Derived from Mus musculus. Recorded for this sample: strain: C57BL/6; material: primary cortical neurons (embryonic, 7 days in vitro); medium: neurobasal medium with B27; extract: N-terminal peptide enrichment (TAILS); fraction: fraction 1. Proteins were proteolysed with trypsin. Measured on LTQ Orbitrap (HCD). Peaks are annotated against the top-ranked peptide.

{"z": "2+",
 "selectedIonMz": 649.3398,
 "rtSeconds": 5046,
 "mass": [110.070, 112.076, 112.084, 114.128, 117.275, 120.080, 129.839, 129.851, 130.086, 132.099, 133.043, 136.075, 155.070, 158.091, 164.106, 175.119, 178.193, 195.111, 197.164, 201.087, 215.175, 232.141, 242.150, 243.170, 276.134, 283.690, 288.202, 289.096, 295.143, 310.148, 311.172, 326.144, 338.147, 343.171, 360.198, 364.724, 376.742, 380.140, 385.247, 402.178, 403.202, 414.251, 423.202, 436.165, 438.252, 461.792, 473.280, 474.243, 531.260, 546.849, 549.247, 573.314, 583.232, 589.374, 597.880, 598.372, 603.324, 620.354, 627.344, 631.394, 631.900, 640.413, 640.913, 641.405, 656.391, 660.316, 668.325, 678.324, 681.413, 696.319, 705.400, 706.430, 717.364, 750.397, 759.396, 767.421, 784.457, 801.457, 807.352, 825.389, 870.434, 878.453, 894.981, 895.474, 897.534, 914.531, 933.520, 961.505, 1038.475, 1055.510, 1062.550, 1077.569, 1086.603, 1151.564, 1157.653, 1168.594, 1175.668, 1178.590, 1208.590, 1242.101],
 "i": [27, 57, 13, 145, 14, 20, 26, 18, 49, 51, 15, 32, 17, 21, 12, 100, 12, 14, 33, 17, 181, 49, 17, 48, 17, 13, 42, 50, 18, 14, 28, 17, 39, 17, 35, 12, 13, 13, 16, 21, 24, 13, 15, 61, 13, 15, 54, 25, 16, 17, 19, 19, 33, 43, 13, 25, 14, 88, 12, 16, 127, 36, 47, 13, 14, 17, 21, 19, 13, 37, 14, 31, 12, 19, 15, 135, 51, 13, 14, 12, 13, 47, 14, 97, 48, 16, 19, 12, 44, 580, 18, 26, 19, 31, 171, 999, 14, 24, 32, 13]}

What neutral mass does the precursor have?
That works out to 1296.665 Da: (m/z − 1.00728) × 2.

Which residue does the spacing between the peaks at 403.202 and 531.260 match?
Delta = 128.058; match: glutamine (Q) (residue mass 128.059).

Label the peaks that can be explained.
m/z 1168.594: y9
m/z 1055.510: y8
m/z 215.175: a2
m/z 767.421: y6
m/z 175.119: y1
m/z 895.474: y7
m/z 620.354: y5
m/z 436.165: int. C(+57.02)QF
m/z 473.280: y4
m/z 289.096: int. C(+57.02)Q
m/z 130.086: b1
m/z 232.141: y2
m/z 243.170: b2
m/z 878.453: y7-NH3
m/z 1038.475: y8-NH3
m/z 360.198: y3
m/z 583.232: int. C(+57.02)QFF
m/z 1151.564: y9-NH3
m/z 403.202: b3
m/z 402.178: int. IC(+57.02)Q
m/z 158.091: y1-NH3
m/z 120.080: imm. F
m/z 549.247: int. IC(+57.02)QF
m/z 750.397: y6-NH3
m/z 678.324: b5
m/z 295.143: int. FF
m/z 660.316: b5-H2O
m/z 343.171: y3-NH3
m/z 242.150: int. LQ
m/z 276.134: int. QF
m/z 531.260: b4
m/z 423.202: int. QFF
m/z 133.043: imm. C(cam)
m/z 603.324: y5-NH3
m/z 825.389: b6

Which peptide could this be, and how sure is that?
(+28.03)-TIC(+57.02)QFFLQGR (prob. 90%)

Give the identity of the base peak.
Assignment for m/z 1168.594: y9, i.e. the last 9 residues (ICQFFLQGR), charge 1+.